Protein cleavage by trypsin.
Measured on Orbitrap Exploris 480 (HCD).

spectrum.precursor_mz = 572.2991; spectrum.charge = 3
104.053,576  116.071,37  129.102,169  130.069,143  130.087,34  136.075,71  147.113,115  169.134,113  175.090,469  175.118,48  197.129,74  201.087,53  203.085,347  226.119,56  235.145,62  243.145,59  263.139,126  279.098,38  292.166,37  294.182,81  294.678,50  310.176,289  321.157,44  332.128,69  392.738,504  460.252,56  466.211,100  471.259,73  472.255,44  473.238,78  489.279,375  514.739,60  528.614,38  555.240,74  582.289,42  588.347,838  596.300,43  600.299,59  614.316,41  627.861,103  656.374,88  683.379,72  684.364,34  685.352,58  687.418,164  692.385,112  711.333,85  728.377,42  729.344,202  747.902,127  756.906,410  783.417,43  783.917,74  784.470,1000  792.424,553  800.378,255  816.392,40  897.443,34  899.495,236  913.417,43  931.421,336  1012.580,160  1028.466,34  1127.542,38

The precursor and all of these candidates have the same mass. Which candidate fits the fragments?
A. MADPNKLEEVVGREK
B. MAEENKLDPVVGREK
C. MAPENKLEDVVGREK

B = MAEENKLDPVVGREK.

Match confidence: confident, 99%
Labelled peaks: 147.113 y1 +K; 489.279 y4 +GRE; 588.347 y5 +V; 294.678 y5²⁺; 687.418 y6 +V; 784.470 y7 +P; 392.738 y7²⁺; 899.495 y8 +D; 1012.580 y9 +L; 627.861 y11²⁺ +NK; 692.385 y12²⁺ +E; 756.906 y13²⁺ +E; 792.424 y14²⁺ +A; 203.085 b2 +MA; 332.128 b3 +E; 816.392 b7; 931.421 b8 +D; 466.211 b8²⁺; 1028.466 b9 +P; 514.739 b9²⁺; 1127.542 b10 +V; 129.102 y1-H2O; 130.087 y1-NH3; 130.069 y2-NH3²⁺; 472.255 y4-NH3; 683.379 y12-H2O²⁺; 747.902 y13-H2O²⁺; 783.417 y14-H2O²⁺; 783.917 y14-NH3²⁺; 913.417 b8-H2O; 175.090 a2; 169.134 int. PV-CO; 197.129 int. PV; 201.087 int. AE; 243.145 int. NK; 471.259 int. NKLD; 104.053 imm. M